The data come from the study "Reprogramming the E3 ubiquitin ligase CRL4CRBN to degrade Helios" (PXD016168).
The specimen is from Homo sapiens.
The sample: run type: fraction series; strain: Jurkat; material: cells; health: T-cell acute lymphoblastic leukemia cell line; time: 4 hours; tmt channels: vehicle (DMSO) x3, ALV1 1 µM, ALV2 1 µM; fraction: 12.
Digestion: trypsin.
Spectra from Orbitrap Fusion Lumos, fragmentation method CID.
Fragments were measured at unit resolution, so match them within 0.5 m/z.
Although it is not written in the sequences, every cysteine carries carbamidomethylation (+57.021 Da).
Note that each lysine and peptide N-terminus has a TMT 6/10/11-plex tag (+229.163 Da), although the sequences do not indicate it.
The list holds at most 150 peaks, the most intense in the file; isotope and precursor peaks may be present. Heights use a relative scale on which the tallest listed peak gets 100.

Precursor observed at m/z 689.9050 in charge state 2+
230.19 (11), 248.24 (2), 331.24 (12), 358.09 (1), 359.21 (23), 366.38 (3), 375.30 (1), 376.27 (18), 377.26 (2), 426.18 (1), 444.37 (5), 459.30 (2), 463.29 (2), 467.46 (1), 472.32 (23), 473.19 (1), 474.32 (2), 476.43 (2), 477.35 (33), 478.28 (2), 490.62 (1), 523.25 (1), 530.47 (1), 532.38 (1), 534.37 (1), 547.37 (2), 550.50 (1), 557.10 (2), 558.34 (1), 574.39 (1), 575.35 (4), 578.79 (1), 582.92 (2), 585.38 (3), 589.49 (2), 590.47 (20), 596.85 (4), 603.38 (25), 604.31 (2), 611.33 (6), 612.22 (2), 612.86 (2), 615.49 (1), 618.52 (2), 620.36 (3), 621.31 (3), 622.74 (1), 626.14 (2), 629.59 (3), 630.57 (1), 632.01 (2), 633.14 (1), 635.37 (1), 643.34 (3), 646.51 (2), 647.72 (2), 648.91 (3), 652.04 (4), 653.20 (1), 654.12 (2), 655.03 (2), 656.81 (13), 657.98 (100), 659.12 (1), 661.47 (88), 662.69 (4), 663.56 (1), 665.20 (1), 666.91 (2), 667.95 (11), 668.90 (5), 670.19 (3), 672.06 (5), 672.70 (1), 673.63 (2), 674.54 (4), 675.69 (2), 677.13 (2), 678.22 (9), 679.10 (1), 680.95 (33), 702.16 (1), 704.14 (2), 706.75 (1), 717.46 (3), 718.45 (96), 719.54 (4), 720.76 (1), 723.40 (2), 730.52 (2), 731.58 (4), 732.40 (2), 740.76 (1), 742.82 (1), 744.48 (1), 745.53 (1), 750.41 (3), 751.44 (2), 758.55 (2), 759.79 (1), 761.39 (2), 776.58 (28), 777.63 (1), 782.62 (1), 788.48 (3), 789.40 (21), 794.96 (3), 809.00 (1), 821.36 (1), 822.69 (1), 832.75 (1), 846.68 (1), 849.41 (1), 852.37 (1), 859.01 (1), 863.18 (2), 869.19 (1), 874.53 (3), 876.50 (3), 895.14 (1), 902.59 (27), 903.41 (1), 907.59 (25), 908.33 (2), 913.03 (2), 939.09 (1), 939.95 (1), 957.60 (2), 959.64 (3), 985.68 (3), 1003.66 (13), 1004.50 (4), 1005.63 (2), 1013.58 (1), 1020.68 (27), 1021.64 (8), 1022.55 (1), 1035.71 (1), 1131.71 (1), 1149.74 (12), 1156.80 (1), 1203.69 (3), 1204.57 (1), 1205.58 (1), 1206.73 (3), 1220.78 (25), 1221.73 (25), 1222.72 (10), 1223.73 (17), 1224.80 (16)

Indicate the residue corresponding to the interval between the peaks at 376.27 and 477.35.
That is a gap of 101.08, so it matches threonine (T) (residue mass 101.05).

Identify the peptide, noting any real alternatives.
ELMDAITK, secure, 99%

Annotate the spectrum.
376.27 y1, 477.35 y2, 590.47 y3, 661.47 y4, 776.58 y5, 907.59 y6, 1020.68 y7, 359.21 b1, 472.32 b2, 603.38 b3, 718.45 b4, 789.40 b5, 902.59 b6, 758.55 y5-H2O, 585.38 b3-H2O, 985.68 b7-H2O, 331.24 a1, 444.37 a2, 575.35 a3, 874.53 a6, 1003.66 b7 or y7-NH3, 680.95 parent-H2O(2+), 377.26 y1 13C, 473.19 b2 13C, 478.28 y2 13C, 604.31 b3 13C, 719.54 b4 13C, 777.63 y5 13C, 903.41 b6 13C, 1021.64 y7 13C